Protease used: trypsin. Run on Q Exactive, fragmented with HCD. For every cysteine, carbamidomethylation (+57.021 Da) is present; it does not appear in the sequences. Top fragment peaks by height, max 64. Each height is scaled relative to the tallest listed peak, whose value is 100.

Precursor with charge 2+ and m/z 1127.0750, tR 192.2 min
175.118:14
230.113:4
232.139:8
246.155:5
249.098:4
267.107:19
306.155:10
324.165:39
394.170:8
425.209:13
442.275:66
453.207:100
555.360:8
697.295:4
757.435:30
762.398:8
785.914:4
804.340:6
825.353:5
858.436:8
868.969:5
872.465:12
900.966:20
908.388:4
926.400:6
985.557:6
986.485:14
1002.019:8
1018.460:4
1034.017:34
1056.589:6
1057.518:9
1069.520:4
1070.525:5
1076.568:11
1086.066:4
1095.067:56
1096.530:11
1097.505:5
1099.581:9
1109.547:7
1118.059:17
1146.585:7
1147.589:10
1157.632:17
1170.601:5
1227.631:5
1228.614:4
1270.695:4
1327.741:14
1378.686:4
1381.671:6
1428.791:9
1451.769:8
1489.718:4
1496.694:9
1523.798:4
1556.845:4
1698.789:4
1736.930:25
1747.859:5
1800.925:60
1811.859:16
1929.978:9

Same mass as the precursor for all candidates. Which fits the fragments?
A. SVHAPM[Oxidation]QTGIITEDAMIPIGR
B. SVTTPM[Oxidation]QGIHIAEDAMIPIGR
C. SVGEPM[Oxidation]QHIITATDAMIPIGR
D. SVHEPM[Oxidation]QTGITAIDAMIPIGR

(D)

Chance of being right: 90%
Marked peaks:
- 453.207: b4
- 442.275: y4
- 1800.925: y17
- 1095.067: precursor-CH4SO++
- 324.165: b3
- 1034.017: y19++
- 757.435: y7
- 1736.930: y17-CH4SO
- 900.966: y17++
- 267.107: HE internal
- 1118.059: precursor-H2O++
- 1157.632: y11
- 1811.859: b17
- 175.118: y1
- 1327.741: y13
- 872.465: y8
- 306.155: b3-H2O
- 1428.791: y14
- 1929.978: y18
- 1496.694: b14
- 1002.019: y19-CH4SO++
- 232.139: y2
- 555.360: y5
- 926.400: b8
- 1381.671: b13
- 1056.589: y10
- 825.353: b7
- 1747.859: b17-CH4SO
- 868.969: y17-CH4SO++
- 697.295: b6
- 1556.845: y15
- 249.098: HE-H2O internal
- 908.388: b8-H2O
- 230.113: QT internal
- 1698.789: b16